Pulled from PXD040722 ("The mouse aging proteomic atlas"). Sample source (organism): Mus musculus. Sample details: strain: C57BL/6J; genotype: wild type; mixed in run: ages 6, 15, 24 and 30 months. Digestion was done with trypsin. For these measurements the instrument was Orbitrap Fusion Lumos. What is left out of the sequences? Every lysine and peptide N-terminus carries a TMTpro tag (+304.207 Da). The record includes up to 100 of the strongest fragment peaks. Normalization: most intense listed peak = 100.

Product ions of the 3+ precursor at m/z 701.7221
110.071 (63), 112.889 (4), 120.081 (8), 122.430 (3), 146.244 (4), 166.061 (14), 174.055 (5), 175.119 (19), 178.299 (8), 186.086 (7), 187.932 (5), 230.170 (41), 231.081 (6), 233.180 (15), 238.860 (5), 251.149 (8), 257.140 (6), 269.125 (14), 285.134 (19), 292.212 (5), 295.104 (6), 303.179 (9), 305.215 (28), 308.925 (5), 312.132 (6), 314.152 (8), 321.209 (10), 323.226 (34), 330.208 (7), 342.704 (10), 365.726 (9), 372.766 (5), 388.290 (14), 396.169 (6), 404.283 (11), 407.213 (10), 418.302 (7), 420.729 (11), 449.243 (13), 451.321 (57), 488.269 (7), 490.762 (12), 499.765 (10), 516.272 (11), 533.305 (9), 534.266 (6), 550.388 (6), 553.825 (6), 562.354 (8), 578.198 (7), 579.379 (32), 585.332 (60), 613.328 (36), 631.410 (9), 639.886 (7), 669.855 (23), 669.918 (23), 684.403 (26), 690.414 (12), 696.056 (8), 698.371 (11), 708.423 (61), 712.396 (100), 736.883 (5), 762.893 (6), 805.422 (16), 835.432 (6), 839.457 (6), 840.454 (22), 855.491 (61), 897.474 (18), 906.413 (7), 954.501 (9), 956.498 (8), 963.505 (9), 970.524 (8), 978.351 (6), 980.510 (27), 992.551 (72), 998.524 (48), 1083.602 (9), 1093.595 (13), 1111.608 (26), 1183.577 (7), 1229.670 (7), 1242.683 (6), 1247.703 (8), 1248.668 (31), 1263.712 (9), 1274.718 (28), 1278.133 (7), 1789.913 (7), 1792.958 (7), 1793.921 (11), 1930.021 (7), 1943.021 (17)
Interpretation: GD[Dehydrated]GPVQGTIHFEQK (0.85)
Mods: dehydration on D2 | Elemental formula: C82[13C]14H149N21[15N]4O27 | Intensity explained: 58% | Backbone bonds with an ion: 11 of 13 | Protein match: Superoxide dismutase [Cu-Zn] (Sod1, P08228) | Location: 11-24 | Neutral mass: 2102.144 Da
Assigned peaks: b5 = 712.396 | y5 = 992.551 | imm. H = 110.071 | y3 = 708.423 | y4 = 855.491 | a4 = 585.332 | y1 = 451.321 | b8 = 998.524 | b4 = 613.328 | y2 = 579.379 | b10 = 1248.668 | tag ion = 305.215 | b8-H2O = 980.510 | b9 = 1111.608 | a5 = 684.403 | b6 = 840.454 | HF internal = 285.134 | b7 = 897.474 | b9-H2O = 1093.595 | y3-H2O = 690.414 | b3 = 516.272 | b11++ = 698.371 | y8 = 1263.712 | a8 = 970.524 | y2-NH3 = 562.354 | imm. F = 120.081 | IH internal = 251.149 | y5-NH3++ = 488.269 | QG internal = 186.086 | b12++ = 762.893 | HF-CO internal = 257.140